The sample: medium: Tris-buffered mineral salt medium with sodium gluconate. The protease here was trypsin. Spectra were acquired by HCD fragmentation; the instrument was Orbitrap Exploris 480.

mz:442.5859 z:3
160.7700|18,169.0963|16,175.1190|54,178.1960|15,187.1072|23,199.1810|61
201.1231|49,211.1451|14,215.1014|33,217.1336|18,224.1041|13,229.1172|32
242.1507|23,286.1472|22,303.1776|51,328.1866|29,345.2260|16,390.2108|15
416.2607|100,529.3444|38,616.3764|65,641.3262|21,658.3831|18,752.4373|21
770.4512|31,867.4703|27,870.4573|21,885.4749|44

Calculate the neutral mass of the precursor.
The expression (m/z − 1.00728) × 3 evaluates to 1324.736 Da.

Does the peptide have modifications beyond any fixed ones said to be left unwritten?
Negative.

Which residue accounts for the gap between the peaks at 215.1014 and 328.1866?
With a residue mass of 113.0841, leucine or isoleucine (L/I) matches the gap of 113.0852.

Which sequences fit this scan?
VDLIDGPSIIQR
Posterior probability: 99%

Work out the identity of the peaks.
| m/z | ion |
|---|---|
| 175.1190 | y(1) |
| 187.1072 | a(2) |
| 201.1231 | internal SI |
| 215.1014 | b(2) |
| 229.1172 | internal DL |
| 242.1507 | internal IQ |
| 286.1472 | y(2)-NH3 |
| 303.1776 | y(2) |
| 328.1866 | b(3) |
| 416.2607 | y(3) |
| 529.3444 | y(4) |
| 616.3764 | y(5) |
| 752.4373 | y(7)-H2O |
| 770.4512 | y(7) |
| 867.4703 | y(8)-H2O |
| 885.4749 | y(8) |

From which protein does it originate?
Glutathione-binding protein GsiB (dppA1b, Q1LNI5), residues 262 to 273.

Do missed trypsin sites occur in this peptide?
There are none.

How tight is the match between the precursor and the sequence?
The error is +0.6 ppm relative to the theoretical m/z of 442.5856.

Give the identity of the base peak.
m/z 416.2607 is due to y(3), that is, the last 3 residues (IQR), charge 1+.